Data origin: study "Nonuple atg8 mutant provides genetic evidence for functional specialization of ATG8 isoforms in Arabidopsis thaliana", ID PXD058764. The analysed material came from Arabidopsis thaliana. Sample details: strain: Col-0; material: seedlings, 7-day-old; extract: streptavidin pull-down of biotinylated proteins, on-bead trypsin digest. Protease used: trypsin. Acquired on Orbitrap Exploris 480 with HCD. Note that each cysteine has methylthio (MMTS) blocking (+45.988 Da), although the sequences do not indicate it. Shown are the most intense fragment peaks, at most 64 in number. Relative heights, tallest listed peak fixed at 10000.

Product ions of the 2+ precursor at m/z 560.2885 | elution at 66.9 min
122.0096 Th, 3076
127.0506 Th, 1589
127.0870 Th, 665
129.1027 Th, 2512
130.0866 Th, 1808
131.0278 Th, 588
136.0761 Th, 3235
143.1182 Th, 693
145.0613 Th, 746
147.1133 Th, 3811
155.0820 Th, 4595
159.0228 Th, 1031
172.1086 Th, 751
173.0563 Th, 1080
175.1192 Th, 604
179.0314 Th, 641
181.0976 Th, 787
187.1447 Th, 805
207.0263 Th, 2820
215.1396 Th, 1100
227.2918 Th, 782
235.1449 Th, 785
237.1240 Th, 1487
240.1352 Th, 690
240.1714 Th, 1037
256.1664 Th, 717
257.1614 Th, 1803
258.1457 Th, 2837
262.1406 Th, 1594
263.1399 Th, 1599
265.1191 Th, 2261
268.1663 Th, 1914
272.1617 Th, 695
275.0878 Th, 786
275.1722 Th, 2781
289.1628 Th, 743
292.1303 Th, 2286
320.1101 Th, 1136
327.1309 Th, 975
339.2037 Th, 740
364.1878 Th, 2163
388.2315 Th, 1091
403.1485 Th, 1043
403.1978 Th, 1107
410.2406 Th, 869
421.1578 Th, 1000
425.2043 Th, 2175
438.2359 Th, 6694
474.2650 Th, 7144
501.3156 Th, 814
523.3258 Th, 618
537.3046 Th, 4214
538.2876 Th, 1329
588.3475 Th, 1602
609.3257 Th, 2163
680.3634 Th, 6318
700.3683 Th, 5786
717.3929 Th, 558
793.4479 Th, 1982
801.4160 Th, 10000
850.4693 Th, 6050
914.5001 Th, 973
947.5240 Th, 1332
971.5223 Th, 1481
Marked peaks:
m/z 147.11: y1
m/z 262.14: y2
m/z 425.20: y3
m/z 538.29: y4
m/z 609.33: y5
m/z 680.36: y6
m/z 793.45: y7
m/z 850.47: y8
m/z 947.52: y9
m/z 474.27: y9(2+)
m/z 173.06: b2
m/z 327.13: b4
m/z 129.10: y1-H2O
m/z 130.09: y1-NH3
m/z 145.06: a2
m/z 256.17: internal-IAA
m/z 268.17: internal-PGI
m/z 339.20: internal-PGIA
m/z 410.24: internal-PGIAA
m/z 523.33: internal-PGIAAL
m/z 136.08: imm. Y
Proposed peptide: GDPGIAALYDK
Confidence: confident
Next best: n/a
Modifications: none
Formula: C50H78N12O17
Theoretical neutral mass: 1118.5608 Da
Precursor error: +1.5 ppm
Intensity explained: 38%
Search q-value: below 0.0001
Precursor neutral mass: 1118.562 Da
Residues whose order the peaks leave open: G1-D2